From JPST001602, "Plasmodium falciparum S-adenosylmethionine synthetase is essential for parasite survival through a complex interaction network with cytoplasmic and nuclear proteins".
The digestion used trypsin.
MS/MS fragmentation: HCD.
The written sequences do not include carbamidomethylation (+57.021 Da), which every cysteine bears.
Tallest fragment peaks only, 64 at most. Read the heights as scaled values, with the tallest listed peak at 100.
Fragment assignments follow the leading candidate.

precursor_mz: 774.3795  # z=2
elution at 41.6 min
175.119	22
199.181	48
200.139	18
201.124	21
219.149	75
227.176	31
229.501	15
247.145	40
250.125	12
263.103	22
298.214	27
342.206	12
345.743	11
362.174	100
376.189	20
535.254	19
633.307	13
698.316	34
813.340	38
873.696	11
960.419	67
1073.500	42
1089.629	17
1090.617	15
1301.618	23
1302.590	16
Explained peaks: 362.174 [b3]; 219.149 [a2]; 960.419 [y7]; 199.181 [int(IL-CO)]; 1073.500 [y8]; 247.145 [b2]; 813.340 [y6]; 698.316 [y5]; 227.176 [int(IL)]; 1301.618 [y10]; 263.103 [int(FD)]; 376.189 [int(FDI)]; 535.254 [y4]; 342.206 [int(DIL)]
Peptide matches:
* VFDILFDYCDIK | 99%
Calculated monoisotopic mass: 1546.7378 Da | Bonds covered: 7 of 11 | Neutral mass: 1546.744 Da | Order not fixed by the main ion series: V1-F2, C9-K12